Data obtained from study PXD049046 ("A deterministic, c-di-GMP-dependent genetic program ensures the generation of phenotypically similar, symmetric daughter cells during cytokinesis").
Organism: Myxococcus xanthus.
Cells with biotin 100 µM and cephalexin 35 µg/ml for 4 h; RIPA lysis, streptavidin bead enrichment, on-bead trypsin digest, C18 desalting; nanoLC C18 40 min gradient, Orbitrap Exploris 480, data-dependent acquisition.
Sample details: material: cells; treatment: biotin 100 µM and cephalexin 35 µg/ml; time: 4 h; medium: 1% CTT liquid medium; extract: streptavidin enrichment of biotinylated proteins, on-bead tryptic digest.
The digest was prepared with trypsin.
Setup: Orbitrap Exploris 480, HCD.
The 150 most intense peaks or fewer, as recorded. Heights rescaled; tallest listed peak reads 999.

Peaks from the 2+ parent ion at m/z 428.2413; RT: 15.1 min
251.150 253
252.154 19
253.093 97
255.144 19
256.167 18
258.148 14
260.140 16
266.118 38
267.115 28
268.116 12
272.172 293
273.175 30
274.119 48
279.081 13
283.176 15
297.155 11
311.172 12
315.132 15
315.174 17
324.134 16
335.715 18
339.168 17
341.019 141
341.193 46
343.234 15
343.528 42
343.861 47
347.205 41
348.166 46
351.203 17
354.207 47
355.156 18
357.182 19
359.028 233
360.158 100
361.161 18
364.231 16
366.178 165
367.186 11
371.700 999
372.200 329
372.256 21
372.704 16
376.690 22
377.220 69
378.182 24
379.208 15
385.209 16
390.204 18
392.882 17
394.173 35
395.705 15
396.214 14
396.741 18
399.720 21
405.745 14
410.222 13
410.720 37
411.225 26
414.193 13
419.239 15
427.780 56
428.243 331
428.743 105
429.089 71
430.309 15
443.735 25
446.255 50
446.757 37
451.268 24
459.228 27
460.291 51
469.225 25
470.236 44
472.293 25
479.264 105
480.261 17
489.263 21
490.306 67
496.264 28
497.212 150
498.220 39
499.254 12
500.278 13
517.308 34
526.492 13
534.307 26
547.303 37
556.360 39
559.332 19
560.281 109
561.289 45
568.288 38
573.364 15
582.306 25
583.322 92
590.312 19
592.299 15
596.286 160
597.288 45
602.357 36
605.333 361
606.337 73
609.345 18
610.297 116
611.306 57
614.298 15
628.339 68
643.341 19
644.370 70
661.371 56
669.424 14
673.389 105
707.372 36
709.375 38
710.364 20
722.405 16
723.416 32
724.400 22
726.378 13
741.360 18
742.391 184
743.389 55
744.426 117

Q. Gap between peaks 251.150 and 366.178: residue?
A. A residue mass of 115.027, that of aspartate (D), matches the observed gap of 115.028.

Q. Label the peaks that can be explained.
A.
377.220 → y3
490.306 → y4
605.333 → y5
742.391 → y6
371.700 → y6^2
251.150 → b2
366.178 → b3
479.264 → b4
610.297 → b5
709.375 → b6
472.293 → y4-18
348.166 → b3-18
451.268 → a4
582.306 → a5
419.239 → prec-18^2
428.243 → prec^2
253.093 → internal HD
360.158 → internal DLM
459.228 → internal DLMV
252.154 → b2 M+1
361.161 → internal DLM M+1
372.200 → y6^2 M+1
372.704 → y6^2 M+2
428.743 → prec^2 M+1
606.337 → y5 M+1
611.306 → b5 M+1
743.389 → y6 M+1

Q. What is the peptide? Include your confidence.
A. IHDLMVK
How sure: almost certain, 99%
Competing matches: nothing close

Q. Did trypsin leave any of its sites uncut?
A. The peptide contains none.

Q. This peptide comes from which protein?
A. 2-oxoisovalerate dehydrogenase subunit alpha (HNV28_01175, A0A7Y4IDC2), residues 25 to 31; the same sequence is also encoded elsewhere (other genes: 1).